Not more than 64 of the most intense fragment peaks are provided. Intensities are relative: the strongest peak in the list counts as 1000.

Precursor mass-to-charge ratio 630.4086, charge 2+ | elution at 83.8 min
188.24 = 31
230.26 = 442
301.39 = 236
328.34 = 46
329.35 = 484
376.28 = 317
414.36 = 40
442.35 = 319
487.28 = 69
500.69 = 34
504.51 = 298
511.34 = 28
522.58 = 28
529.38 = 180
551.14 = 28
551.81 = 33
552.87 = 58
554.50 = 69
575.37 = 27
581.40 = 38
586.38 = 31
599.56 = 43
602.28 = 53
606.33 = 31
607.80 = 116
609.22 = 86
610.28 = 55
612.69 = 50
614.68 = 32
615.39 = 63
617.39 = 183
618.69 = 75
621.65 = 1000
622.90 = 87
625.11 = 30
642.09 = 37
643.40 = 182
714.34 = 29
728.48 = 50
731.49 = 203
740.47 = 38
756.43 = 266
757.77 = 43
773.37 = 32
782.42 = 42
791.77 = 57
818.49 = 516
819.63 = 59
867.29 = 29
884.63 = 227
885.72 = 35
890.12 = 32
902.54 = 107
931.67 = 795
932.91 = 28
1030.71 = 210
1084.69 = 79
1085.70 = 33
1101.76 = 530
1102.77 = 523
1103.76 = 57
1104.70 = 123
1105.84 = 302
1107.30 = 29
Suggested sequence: (tmt)-VLSNLQK(tmt)
Certainty: almost certain, 99%
PTMs: a TMT 6/10/11-plex tag on the N-terminus and a TMT 6/10/11-plex tag on K7
Calculated monoisotopic mass: 1258.8015 Da
Precursor error: +0.9 ppm
Explained intensity: 59%
Bonds covered: 6 of 6
Protein: Class I SAM-dependent methyltransferase (PAPYR_9097, A0ABQ8UBT9)
Organism: Paratrimastix pyriformis
Neutral mass: 1258.803 Da
Marked peaks: 376.28 y1 +K(tmt), 504.51 y2 +Q, 617.39 y3 +L, 731.49 y4 +N, 818.49 y5 +S, 931.67 y6 +L, 329.35 b1 +(tmt)-V, 442.35 b2 +L, 529.38 b3 +S, 643.40 b4 +N, 756.43 b5 +L, 884.63 b6 +Q, 487.28 y2-NH3, 511.34 b3-H2O, 301.39 a1, 414.36 a2, 615.39 a4, 728.48 a5, 621.65 p-H2O++, 819.63 y5 M+1, 885.72 b6 M+1

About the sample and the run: The sample comes from Paratrimastix pyriformis. Experimental condition: material: cells; tmt channels: differential centrifugation subcellular fractions (LOPIT). The peptides result from digestion with trypsin. Which instrument and fragmentation? Orbitrap Fusion and CID. Expect fragment mass errors of up to 0.5 m/z.